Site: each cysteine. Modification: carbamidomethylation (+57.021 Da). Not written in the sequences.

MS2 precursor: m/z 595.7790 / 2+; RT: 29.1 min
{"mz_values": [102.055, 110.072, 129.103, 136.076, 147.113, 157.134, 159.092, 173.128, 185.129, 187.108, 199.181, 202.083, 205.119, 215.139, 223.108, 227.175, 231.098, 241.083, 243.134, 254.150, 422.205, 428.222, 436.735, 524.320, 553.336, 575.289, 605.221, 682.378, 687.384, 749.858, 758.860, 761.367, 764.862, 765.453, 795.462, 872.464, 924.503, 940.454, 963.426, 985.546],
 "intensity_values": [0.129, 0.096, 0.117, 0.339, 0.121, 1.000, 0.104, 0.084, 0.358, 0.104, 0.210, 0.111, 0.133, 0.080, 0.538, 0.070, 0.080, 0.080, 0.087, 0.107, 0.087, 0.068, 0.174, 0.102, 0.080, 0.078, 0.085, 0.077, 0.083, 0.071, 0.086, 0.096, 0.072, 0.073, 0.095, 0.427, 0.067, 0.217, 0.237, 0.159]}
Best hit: SYGGAYAVMGSK (confidence 90%)
Mods: none
Molecular formula: C52H79N13O17S
Calculated mass: 1189.5438 Da
Precursor error: -0.3 ppm
Matched intensity: 23%
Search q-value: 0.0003
Precursor neutral mass: 1189.543 Da
Interpreted peaks: 147.113 y1; 422.205 y4; 940.454 y10; 129.103 y1-18; 575.289 y6-17; 223.108 a2; 136.076 immonium Y

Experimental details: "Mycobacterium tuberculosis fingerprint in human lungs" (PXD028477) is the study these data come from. Species listed for the study: Homo sapiens and Mycobacterium tuberculosis H37Rv. Experimental condition: material: exhaled breath condensate; extract: total protein, trypsin digest. Proteins were proteolysed with trypsin. Mass spectrometer used: Q Exactive HF-X.